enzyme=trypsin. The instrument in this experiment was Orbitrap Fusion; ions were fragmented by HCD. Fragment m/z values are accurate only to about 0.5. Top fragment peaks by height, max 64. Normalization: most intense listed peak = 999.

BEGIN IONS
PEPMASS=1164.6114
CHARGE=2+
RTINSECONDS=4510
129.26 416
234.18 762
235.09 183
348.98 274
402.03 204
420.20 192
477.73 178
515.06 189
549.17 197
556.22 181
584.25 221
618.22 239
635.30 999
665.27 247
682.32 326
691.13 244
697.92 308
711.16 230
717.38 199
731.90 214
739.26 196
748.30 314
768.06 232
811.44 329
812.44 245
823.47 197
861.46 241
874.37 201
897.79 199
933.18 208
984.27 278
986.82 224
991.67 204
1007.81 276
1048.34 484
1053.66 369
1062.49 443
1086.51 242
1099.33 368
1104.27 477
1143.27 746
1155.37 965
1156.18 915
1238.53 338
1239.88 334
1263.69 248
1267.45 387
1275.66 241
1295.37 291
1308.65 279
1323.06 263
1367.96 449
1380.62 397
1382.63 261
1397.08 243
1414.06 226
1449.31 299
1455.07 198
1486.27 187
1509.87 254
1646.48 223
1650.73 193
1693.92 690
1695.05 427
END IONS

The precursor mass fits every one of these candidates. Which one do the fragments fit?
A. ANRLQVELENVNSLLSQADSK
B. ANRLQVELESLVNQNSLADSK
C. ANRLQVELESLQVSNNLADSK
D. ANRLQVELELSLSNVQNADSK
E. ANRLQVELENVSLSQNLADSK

(A)
Per candidate, the matched b and y ions number 18 for A, 10 for B, 11 for C, 12 for D and 12 for E.

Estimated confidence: secure, 99%
Ions assigned:
  234.18 y2 +SK
  420.20 y4 +AD
  635.30 y6 +SQ
  748.30 y7 +L
  861.46 y8 +L
  1062.49 y10 +NS
  1275.66 y12 +NV
  682.32 b6
  811.44 b7 +E
  1053.66 b9 +LE
  1380.62 b12 +NVN
  691.13 b12++
  1693.92 b15 +SLL
  618.22 y6-NH3
  665.27 b6-NH3
  1155.37 p-H2O++
  1695.05 b15 isotope